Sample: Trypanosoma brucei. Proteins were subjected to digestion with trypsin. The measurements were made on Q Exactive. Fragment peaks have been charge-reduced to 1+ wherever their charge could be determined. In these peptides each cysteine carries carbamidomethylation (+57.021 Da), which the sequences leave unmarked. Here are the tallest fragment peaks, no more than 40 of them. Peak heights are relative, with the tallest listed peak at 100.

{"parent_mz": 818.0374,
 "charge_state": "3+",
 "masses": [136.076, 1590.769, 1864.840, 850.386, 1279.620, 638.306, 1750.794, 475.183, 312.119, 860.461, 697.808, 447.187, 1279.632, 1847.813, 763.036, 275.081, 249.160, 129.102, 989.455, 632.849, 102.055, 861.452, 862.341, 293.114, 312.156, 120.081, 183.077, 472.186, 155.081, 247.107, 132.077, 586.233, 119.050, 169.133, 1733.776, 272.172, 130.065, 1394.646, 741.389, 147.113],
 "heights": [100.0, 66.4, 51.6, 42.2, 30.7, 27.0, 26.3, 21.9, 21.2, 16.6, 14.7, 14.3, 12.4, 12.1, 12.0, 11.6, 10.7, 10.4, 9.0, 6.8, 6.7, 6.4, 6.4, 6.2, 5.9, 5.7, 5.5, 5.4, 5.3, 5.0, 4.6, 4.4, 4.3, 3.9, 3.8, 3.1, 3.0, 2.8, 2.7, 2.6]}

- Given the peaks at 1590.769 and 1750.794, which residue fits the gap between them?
  The spacing comes out at 160.025. That corresponds to cysteine (C) with carbamidomethylation, residue mass 160.031.

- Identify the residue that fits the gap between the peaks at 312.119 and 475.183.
  The gap equals 163.064 and corresponds to tyrosine (Y), which has a residue mass of 163.063.

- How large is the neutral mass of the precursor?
  2451.090 Da. Working: subtract the proton mass 1.00728 from the m/z, then multiply by 3.

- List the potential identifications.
  [Gln->pyro-Glu]-QAEYINCPVDGPFKPDHYRY
Confidence: 0.99
Next best: none

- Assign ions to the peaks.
  102.055 (imm. E); 120.081 (imm. F); 136.076 (imm. Y); 155.081 (a2); 183.077 (b2); 275.081 (NC internal); 293.114 (EY internal); 312.119 (b3); 312.156 (PVD internal); 447.187 (a4); 472.186 (CPVD internal); 475.183 (b4); 638.306 (y4); 850.386 (y6); 862.341 (b7); 1279.620 (y10); 1394.646 (y11); 1590.769 (y13); 1733.776 (y14-NH3); 1750.794 (y14); 1847.813 (y15-NH3); 1864.840 (y15)

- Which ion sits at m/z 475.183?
  m/z 475.183: b4, the first 4 residues (QAEY), charge 1+.

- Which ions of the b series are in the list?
  b2, b3, b4 and b7.

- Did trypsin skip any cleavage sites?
  Yes: after R19 (1 in all).

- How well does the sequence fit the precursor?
  Computed m/z 818.0391, giving -2.0 ppm error.